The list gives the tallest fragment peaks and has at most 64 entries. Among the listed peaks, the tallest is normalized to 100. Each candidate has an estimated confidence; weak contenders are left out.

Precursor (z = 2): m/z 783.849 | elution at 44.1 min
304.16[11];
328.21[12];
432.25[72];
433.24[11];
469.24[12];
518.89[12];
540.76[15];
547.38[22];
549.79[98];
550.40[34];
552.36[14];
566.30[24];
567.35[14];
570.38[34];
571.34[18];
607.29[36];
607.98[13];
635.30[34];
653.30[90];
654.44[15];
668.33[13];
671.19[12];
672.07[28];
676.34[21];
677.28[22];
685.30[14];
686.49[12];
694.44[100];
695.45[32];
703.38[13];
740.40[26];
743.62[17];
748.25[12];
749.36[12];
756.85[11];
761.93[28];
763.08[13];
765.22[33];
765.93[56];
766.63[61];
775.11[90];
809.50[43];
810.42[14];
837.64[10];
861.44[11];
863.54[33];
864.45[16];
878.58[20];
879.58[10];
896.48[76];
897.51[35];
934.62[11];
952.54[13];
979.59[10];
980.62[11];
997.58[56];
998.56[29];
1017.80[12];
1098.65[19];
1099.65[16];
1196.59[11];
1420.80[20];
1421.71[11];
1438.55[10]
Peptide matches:
  [Gln->pyro-Glu]-QIEDTTSDFDREK | almost certain
PTMs: cyclisation to pyroglutamate on the N-terminus
Matched intensity: 59%
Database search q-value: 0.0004
Source protein: Chaperonin GroEL (groEL, A0A1M5YVS5)
Organism: Butyrivibrio fibrisolvens
Order taken from the database: Q1-I2, R11-E12
Annotated peaks: 432.25 = y3; 547.38 = y4; 694.44 = y5; 809.50 = y6; 896.48 = y7; 997.58 = y8; 1098.65 = y9; 549.79 = y9++; 607.29 = y10++; 672.07 = y11++; 469.24 = b4; 570.38 = b5; 1420.80 = b12; 1196.59 = y10-NH3; 552.36 = b5-H2O; 653.30 = b6-H2O; 740.40 = b7-H2O; 775.11 = precursor-H2O++; 433.24 = y3 isotope; 654.44 = b6-H2O isotope; 695.45 = y5 isotope; 810.42 = y6 isotope; 897.51 = y7 isotope; 998.56 = y8 isotope; 1099.65 = y9 isotope; 1421.71 = b12 isotope

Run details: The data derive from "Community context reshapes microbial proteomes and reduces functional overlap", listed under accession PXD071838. Protease used: trypsin. These are CID spectra. Fragment masses are of low resolution, good to about 0.5 m/z.